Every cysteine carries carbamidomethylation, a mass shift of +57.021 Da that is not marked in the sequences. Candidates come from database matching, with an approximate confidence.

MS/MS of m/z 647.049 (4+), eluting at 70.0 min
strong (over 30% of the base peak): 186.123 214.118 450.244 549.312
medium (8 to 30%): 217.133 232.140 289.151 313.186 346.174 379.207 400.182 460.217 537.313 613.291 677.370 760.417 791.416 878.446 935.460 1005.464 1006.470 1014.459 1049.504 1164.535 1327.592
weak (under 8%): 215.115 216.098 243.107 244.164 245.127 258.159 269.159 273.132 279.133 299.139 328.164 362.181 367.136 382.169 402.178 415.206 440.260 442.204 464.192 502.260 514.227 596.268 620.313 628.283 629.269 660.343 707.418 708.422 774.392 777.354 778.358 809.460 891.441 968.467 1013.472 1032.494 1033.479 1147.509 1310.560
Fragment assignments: 232.140 -> y2+ +GR, 379.207 -> y3+ +F, 450.244 -> y4+ +A, 549.312 -> y5+ +V, 677.370 -> y6+ +Q, 791.416 -> y7+ +N, 878.446 -> y8+ +S, 935.460 -> y9+ +G, 1049.504 -> y10+ +N, 1164.535 -> y11+ +D, 1327.592 -> y12+ +Y, 214.118 -> b2+ +NV, 313.186 -> b3+ +V, 613.291 -> b6+ +DGQ, 215.115 -> y2-NH3+, 362.181 -> y3-NH3+, 660.343 -> y6-NH3+, 774.392 -> y7-NH3+, 1147.509 -> y11-NH3+, 1310.560 -> y12-NH3+, 596.268 -> b6-NH3+, 186.123 -> a2+, 216.098 -> TN internal, 217.133 -> PF-CO internal, 243.107 -> NQ internal, 245.127 -> PF internal, 328.164 -> PFT-H2O internal, 346.174 -> PFT internal, 400.182 -> VDGQ internal, 402.178 -> TNW internal, 460.217 -> PFTN internal, 464.192 -> NWY internal
Proposed sequence: NVVDGQPFTNWYDNGSNQVAFGR (confident, 99%)
Matched intensity: 71%; Backbone bonds with an ion: 14 of 22; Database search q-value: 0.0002; Neutral mass: 2584.167 Da

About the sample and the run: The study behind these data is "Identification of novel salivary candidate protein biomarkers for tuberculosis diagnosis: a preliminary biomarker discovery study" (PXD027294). Sample species: Homo sapiens. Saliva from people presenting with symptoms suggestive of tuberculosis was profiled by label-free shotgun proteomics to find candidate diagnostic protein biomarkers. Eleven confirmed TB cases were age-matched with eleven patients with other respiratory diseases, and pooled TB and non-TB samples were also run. Sample details: material: saliva. Cleavage enzyme: trypsin. MS instrument: Q Exactive | fragmentation: HCD.